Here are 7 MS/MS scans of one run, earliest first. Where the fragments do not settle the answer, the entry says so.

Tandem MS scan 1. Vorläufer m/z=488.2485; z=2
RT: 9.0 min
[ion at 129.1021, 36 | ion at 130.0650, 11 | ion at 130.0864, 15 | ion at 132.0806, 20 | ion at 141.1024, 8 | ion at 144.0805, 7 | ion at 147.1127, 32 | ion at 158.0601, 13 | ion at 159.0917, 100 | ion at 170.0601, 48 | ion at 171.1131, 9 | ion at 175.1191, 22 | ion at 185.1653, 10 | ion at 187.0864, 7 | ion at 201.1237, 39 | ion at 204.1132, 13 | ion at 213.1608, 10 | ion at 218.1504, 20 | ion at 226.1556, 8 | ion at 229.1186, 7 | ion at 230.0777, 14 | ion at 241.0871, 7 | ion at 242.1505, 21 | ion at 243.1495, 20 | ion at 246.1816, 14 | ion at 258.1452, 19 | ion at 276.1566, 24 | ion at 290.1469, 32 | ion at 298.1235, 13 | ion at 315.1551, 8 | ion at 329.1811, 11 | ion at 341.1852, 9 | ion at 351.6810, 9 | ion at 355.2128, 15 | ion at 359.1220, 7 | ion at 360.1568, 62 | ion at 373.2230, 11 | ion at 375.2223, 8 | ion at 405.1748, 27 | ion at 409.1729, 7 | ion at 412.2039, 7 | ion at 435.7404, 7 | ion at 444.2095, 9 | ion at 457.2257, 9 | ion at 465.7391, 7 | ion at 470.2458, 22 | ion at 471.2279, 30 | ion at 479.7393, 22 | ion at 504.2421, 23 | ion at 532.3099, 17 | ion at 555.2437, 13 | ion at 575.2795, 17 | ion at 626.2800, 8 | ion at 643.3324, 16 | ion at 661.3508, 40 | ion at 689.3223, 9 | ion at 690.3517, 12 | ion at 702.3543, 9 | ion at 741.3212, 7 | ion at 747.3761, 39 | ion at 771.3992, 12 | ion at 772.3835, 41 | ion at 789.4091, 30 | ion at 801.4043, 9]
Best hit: WQEK[Carbamidomethyl]EAK (confidence 0.75)
Peak identities: y1-H2O 129.10, y1-NH3 130.09, y1 147.11, immonium W 159.09, y2-NH3 201.12, y2 218.15, y4-NH3++ 258.15, b4++ 315.16, y3-H2O 329.18, EK[Carbamidomethyl]E internal 444.21, p-NH3++ 479.74, y4 532.31, y5 661.35, b5-NH3 741.32, y6-H2O 771.40, y6-NH3 772.38, y6 789.41

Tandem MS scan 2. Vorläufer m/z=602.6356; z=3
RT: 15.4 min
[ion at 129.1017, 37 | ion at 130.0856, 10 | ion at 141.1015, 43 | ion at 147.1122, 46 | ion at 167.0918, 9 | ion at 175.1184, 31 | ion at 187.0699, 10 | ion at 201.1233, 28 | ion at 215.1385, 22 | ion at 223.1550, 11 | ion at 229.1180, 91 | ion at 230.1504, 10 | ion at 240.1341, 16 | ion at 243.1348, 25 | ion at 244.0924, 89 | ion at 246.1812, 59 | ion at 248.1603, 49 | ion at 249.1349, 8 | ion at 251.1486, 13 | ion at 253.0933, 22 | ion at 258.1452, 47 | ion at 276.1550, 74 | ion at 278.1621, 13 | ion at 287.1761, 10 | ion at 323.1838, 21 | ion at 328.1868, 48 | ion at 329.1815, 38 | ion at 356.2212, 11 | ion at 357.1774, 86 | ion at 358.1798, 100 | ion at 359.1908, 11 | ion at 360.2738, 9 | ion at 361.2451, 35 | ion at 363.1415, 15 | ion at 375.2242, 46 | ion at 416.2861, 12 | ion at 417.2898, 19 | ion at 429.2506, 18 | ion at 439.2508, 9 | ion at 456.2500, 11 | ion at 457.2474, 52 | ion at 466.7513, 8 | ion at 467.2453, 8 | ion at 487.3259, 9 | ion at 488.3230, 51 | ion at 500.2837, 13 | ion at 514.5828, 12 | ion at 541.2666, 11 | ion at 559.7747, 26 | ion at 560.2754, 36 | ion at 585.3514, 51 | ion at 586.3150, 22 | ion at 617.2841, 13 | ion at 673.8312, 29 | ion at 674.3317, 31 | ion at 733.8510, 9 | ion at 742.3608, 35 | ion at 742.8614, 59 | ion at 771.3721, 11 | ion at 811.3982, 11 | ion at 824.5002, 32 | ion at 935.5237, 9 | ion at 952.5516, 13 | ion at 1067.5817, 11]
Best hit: KH[Carbamidomethyl]HLDGETEEERIR (confidence 0.25); K[Carbamidomethyl]HHLDGETEEERIR (confidence 0.10)
Peak identities, taking the likeliest candidate: y1 175.12, b4-H2O++ 278.16, y4++ 287.18, b2 323.18, y7++ 466.75, y9++ 559.77, b10++ 617.28, y11++ 673.83, y11++ 13C 674.33, y12-NH3++ 733.85, y12++ 742.36, y12++ 13C 742.86

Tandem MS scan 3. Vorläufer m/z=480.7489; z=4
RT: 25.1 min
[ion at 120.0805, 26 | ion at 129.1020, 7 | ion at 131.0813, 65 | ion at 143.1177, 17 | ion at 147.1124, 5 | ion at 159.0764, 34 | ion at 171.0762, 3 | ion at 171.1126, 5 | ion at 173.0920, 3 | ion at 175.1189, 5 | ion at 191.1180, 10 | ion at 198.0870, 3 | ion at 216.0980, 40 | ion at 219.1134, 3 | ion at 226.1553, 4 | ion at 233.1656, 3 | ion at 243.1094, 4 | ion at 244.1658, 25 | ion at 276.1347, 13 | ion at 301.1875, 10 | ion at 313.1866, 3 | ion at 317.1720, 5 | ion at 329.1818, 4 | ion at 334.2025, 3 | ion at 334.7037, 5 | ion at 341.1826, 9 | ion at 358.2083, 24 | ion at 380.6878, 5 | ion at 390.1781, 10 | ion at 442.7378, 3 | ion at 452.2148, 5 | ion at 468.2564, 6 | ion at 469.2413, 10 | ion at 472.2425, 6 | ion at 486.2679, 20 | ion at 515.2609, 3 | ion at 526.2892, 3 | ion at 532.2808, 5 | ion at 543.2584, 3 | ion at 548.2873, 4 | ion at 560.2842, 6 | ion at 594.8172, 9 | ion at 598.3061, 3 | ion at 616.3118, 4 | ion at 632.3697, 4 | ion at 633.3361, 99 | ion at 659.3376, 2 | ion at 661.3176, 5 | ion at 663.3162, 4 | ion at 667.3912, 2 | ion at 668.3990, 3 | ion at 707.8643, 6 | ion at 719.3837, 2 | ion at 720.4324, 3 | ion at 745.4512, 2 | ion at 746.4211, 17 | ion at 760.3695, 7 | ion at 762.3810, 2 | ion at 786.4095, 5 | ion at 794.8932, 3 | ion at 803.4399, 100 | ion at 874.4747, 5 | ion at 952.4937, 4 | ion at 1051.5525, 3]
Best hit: AFLSSPEHVNRPIN[Ammonia-loss]GNGK (confidence 0.10); AFLSSPEHVN[Ammonia-loss]RPINGNGK (confidence 0.10); AFLSSPEHVNRPINGN[Ammonia-loss]GK (confidence 0.10)
Peak identities, taking the likeliest candidate: immonium F 120.08, y1-H2O 129.10, y1 147.11, a2 191.12, b2 219.11, y13+++ 472.24, y10++ 526.29, y11++ 594.82, y12++ 659.34, y13++ 707.86, y15++ 794.89, y9 952.49, y10 1051.55

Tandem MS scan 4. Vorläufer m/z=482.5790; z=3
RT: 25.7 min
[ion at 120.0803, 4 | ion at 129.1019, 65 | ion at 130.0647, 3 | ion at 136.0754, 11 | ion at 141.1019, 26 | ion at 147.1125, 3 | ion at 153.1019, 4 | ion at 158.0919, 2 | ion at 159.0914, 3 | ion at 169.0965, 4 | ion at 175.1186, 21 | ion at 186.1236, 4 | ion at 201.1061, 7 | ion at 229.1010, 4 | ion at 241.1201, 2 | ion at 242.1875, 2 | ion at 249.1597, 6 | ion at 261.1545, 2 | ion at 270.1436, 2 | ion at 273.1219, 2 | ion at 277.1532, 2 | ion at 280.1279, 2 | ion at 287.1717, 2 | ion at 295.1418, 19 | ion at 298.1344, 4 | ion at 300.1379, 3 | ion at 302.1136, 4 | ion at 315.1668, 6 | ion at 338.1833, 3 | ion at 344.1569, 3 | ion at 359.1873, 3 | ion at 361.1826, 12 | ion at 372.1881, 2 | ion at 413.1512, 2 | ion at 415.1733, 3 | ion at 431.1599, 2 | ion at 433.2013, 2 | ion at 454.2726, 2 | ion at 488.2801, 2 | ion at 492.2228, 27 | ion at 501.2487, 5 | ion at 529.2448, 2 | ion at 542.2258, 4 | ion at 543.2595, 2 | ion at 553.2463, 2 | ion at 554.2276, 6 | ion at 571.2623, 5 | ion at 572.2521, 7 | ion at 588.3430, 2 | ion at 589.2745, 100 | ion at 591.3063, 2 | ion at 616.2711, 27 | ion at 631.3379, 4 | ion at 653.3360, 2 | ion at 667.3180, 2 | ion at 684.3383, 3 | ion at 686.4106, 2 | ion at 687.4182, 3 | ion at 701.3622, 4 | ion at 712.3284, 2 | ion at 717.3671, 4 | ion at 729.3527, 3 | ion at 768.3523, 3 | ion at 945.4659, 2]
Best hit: K[Carbamidomethyl]EWDLKPMADR (confidence 0.60); [Carbamidomethyl]-KEWDLKPMADR (confidence 0.15)
Peak identities, taking the likeliest candidate: y1-NH3 158.09, immonium W 159.09, y1 175.12, PM-CO internal 201.11, PM internal 229.10, LK internal 242.19, y2-NH3 273.12, a2 287.17, y5++ 295.14, b2-NH3 298.13, PMA internal 300.14, WD internal 302.11, b2 315.17, y3-NH3 344.16, y6++ 359.19, y3 361.18, y4 492.22, b3 501.25, y5-H2O 571.26, y5-NH3 572.25, y5 589.27, b4 616.27, a5 701.36, b5-NH3 712.33, y6 717.37, b5 729.35, y8 945.47

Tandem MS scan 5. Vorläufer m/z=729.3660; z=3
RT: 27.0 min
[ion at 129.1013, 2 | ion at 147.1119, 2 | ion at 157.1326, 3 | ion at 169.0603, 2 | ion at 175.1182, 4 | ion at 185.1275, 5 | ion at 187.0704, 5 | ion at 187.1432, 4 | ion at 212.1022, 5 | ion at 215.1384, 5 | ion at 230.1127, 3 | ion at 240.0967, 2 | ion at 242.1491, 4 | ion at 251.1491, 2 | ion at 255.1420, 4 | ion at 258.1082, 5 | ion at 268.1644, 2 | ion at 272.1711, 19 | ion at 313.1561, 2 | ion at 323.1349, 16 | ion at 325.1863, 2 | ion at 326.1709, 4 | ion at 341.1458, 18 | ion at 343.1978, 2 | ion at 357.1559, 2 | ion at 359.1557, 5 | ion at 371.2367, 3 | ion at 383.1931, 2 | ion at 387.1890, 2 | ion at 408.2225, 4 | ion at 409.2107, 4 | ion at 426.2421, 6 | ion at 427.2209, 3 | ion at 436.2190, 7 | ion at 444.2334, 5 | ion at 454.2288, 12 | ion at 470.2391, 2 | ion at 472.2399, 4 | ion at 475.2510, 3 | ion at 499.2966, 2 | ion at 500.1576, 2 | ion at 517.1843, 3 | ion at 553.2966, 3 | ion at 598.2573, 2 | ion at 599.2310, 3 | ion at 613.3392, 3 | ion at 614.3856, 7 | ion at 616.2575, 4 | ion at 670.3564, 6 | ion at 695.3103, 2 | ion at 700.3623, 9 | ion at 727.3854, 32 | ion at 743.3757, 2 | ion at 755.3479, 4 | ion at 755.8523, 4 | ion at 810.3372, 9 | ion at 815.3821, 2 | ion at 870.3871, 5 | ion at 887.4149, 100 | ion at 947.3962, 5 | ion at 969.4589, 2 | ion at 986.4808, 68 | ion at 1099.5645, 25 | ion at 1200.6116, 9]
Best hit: LALQ[Deamidated]LHPDRNPDDPQAQEK (confidence 0.20); LALQLHPDRN[Deamidated]PDDPQAQEK (confidence 0.15)
Peak identities, taking the likeliest candidate: y1-H2O 129.10, y1 147.11, a2 157.13, b2 185.13, y3-NH3 387.19, y4 475.25, y6 700.36, y13++ 755.35, y13++ 13C 755.85, y7 815.38

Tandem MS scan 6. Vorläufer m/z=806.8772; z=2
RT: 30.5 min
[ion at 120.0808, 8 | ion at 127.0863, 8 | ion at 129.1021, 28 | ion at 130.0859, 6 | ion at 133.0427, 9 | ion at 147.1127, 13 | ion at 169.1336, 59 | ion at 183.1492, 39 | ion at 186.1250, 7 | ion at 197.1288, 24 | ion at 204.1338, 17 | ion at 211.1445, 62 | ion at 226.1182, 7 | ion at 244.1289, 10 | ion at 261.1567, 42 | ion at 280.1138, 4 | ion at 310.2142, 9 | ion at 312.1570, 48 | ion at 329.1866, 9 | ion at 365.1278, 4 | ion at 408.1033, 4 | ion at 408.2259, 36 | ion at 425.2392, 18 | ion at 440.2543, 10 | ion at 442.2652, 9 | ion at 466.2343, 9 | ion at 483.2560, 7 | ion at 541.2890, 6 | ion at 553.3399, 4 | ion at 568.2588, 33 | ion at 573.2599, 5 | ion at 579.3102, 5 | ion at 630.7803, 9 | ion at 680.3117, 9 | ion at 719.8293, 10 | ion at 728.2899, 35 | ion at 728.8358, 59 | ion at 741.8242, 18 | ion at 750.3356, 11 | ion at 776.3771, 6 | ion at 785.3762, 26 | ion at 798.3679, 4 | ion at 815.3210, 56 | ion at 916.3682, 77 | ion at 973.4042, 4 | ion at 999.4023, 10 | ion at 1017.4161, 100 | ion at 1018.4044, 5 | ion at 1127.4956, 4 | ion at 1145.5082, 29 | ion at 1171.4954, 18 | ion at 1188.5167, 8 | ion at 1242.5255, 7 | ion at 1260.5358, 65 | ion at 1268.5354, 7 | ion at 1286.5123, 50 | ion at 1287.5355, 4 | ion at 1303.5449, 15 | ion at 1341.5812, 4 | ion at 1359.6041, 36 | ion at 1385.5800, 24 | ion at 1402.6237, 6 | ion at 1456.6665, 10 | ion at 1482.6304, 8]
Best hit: no reliable match

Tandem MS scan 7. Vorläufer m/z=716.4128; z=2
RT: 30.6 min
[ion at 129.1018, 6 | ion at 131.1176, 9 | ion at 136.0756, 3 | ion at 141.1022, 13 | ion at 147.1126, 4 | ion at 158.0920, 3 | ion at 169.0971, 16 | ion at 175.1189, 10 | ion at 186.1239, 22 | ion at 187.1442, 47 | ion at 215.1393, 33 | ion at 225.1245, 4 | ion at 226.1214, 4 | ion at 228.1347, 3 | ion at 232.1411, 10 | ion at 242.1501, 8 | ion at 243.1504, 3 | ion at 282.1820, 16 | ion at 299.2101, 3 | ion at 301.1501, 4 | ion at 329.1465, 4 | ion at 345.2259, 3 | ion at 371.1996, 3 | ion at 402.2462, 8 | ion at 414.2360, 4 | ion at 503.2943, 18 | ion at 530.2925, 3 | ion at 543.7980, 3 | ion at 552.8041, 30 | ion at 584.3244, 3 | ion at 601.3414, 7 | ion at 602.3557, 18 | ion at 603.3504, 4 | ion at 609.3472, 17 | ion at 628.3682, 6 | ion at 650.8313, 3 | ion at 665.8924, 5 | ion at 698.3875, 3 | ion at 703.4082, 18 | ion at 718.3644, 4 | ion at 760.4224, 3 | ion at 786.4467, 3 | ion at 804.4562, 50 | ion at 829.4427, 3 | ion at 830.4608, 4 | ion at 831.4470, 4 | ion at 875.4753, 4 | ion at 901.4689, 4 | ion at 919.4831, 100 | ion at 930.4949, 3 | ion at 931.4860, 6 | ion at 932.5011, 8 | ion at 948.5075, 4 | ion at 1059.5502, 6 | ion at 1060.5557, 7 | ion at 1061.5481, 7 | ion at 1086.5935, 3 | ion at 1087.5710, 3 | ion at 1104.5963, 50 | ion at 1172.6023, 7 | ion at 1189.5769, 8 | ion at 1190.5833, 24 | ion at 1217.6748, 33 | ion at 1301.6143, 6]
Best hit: TLLK[Carbamidomethyl]DTTVTGLGR (confidence 0.90)
Protein: Trifunctional enzyme subunit alpha, mitochondrial (Hadha, Q8BMS1)
Peak identities: y1-NH3 158.09, y1 175.12, a2 187.14, b2 215.14, GLG internal 228.13, y2 232.14, LK[Carbamidomethyl] internal 299.21, K[Carbamidomethyl]D internal 301.15, y3 345.23, y4 402.25, LK[Carbamidomethyl]D internal 414.24, y5 503.29, y10-H2O++ 543.80, y10++ 552.80, y6 602.36, y11++ 609.35, b5 628.37, y12++ 665.89, y7 703.41, y8-H2O 786.45, y8 804.46, b7 830.46, y9-H2O 901.47, y9 919.48, y10-H2O 1086.59, y10-NH3 1087.57, y10 1104.60, y11 1217.67

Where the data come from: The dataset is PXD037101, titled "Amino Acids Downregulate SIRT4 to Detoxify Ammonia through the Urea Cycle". Sample: Mus musculus. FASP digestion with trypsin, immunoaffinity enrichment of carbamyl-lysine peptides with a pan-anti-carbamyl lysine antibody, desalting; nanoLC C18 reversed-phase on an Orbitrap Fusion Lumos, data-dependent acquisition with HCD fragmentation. Recorded for this sample: material: liver; extract: carbamyl-lysine peptide immunoenrichment. Peptides were generated by digestion with trypsin. Acquisition: HCD on Orbitrap Fusion Lumos.